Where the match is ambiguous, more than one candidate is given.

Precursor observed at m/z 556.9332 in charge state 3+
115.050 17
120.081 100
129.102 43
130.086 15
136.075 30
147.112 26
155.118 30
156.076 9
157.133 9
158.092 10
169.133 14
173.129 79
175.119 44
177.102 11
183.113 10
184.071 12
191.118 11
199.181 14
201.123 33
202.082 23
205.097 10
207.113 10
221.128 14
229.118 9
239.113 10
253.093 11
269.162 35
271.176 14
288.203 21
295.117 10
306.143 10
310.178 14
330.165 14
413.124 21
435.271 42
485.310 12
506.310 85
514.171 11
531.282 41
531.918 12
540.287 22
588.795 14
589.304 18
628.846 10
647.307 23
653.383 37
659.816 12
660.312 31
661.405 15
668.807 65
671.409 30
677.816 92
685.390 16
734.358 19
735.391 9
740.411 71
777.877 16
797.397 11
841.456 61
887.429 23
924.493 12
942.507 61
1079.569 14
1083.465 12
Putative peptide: GGSIC(+57.02)DHTTSFAFIR, probability 99%
Chemical formula: C72H109N21O23S; Error: +3.1 ppm; Explained intensity: 66%; Bond coverage: 12 of 14; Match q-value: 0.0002; Source protein: 3-oxoacid CoA-transferase, B subunit (ANACAC_03476, B0MIM1); Location: 81-95; Precursor neutral mass: 1667.778 Da
Fragment matches: 175.12 -> y1; 288.20 -> y2; 435.27 -> y3; 506.31 -> y4; 653.38 -> y5; 740.41 -> y6; 841.46 -> y7; 942.51 -> y8; 1079.57 -> y9; 540.29 -> y9^2; 677.82 -> y11^2; 734.36 -> y12^2; 777.88 -> y13^2; 115.05 -> b2; 202.08 -> b3; 158.09 -> y1-NH3; 271.18 -> y2-NH3; 924.49 -> y8-H2O; 531.28 -> y9-H2O^2; 588.80 -> y10-H2O^2; 668.81 -> y11-H2O^2; 184.07 -> b3-H2O; 173.13 -> int(SI-CO); 183.11 -> int(SI-H2O); 201.12 -> int(SI); 239.11 -> int(HT); 253.09 -> int(DH); 306.14 -> int(SFA); 413.12 -> int(C(+57.02)DH); 514.17 -> int(C(+57.02)DHT); 120.08 -> imm. F

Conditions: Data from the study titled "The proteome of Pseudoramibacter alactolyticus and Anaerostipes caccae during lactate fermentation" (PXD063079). Species listed for the study: Anaerostipes caccae and Pseudoramibacter alactolyticus. Conditions of this sample: material: cells; time: mid-exponential phase. The enzyme used for digestion was trypsin. MS/MS on Q Exactive, fragmentation by HCD.